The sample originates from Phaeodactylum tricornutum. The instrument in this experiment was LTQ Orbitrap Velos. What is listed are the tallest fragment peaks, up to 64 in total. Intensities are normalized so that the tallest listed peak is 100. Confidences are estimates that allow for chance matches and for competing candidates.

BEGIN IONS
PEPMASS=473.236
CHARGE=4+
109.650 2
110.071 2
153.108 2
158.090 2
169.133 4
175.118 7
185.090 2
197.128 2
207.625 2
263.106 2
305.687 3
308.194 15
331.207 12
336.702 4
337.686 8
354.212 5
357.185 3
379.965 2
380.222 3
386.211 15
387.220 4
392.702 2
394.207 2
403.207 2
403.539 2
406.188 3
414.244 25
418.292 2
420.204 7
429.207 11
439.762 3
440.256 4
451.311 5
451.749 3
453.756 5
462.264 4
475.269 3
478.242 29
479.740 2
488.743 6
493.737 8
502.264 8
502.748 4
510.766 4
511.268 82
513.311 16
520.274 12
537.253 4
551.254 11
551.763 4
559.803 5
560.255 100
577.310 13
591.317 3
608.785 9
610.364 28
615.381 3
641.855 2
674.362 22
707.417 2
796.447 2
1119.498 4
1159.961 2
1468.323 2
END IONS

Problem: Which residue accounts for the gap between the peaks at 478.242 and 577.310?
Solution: Taking the difference yields 99.068, in agreement with valine (V), residue mass 99.068.

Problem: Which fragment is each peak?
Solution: y1 +R (175.12), y3 +GV (331.21), y4 +M(+15.99) (478.24), y5 +V (577.31), y6 +P (674.36), y6++ (337.69), y7++ +P (386.21), b3++ +(+304.21)-RAT(+79.97) (357.19), b5++ +GS (429.21), b6++ +F (502.75), b7++ +D (560.26), b8++ +P (608.79), y1-NH3 (158.09), y4-CH4SO (414.24), y5-CH4SO (513.31), y6-CH4SO (610.36), y6-CH4SO++ (305.69), y7-CH4SO (707.42), y7-CH4SO++ (354.21), b3-H3PO4 (615.38), b3-H3PO4++ (308.19), b5-H3PO4++ (380.22), b5-H2O++ (420.20), b6-H3PO4++ (453.76), b6-H2O++ (493.74), b7-H3PO4++ (511.27), b7-H2O++ (551.25), int. PV-CO (169.13), int. PV (197.13), int. FD (263.11), b7-H2O++ M+1 (551.76)

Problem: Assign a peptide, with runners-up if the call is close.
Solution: (+304.21)-RAT(+79.97)GSFDPPVM(+15.99)GVR
Estimated confidence: strong, 95%

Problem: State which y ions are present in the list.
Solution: y1, y3, y4, y5, y6 and y7.